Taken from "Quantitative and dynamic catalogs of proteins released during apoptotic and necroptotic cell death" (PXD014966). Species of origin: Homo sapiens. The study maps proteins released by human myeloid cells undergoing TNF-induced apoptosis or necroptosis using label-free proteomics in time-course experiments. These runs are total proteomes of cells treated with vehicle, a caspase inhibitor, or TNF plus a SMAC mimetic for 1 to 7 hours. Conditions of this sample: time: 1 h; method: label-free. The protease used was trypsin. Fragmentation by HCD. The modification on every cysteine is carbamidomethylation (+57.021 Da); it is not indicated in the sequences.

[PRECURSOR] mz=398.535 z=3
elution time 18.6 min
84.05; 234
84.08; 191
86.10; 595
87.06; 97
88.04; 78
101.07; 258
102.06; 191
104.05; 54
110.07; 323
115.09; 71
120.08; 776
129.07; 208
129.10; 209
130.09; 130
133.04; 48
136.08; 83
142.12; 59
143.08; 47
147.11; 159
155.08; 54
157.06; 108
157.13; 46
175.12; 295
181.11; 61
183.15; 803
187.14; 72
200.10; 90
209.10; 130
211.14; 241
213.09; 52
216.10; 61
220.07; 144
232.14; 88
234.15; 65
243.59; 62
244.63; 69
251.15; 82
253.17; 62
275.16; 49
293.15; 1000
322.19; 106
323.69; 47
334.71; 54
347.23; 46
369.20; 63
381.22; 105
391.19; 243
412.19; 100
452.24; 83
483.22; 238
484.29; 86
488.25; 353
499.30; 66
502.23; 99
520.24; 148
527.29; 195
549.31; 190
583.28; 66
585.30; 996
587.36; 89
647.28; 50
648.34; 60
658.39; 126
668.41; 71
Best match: LRQEFESER
Certainty: almost certain, 98%
Modified residues: none; Molecular formula: C50H80N16O18; Intensity explained: 29%; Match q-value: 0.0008; Organism: Homo sapiens; Precursor neutral mass: 1192.583 Da; Order not shown by the fragments: L1-E4, S7-E8
Peak assignments: 84.05 imm(E-H2O) | 86.10 imm(L/I) | 101.07 imm(Q) | 102.06 imm(E) | 120.08 imm(F) | 175.12 y1 | 253.17 b2-NH3 | 381.22 b3-NH3 | 391.19 y3 | 499.30 a4 | 502.23 y4-H2O | 520.24 y4 | 527.29 b4